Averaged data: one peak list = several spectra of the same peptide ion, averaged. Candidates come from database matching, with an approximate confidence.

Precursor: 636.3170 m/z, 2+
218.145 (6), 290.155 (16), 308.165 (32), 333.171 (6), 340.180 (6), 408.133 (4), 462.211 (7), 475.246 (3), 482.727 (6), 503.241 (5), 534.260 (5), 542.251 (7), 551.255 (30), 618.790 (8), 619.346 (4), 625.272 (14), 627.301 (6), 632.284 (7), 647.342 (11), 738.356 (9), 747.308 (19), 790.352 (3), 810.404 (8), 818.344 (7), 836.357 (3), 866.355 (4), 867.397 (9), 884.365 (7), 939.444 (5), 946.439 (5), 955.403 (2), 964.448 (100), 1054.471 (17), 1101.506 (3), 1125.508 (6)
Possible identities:
* GLHPEIYEDAK	very high, 99%
Mods: none
Elemental formula: C57H86N14O19
Monoisotopic mass: 1270.6194 Da
Explained intensity: 91%
Peak assignments: 964.448: y_8; 308.165: b_3; 551.255: y_9++; 747.308: internal PEIYED; 1054.471: b_9; 290.155: b_3-H2O; 625.272: y_5; 647.342: b_6; 867.397: y_7; 738.356: y_6; 810.404: b_7; 462.211: y_4; 542.251: y_9-H2O++; 632.284: internal PEIYE; 1125.508: b_10; 340.180: internal PEI; 627.301: parent-H2O++; 218.145: y_2; 482.727: y_8++; 333.171: y_3; 939.444: b_8; 534.260: b_5; 946.439: y_8-H2O; 503.241: internal PEIY; 408.133: internal YED; 619.346: a_6; 1101.506: y_9

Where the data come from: Sampled organism(s): Zea mays. These are CID spectra.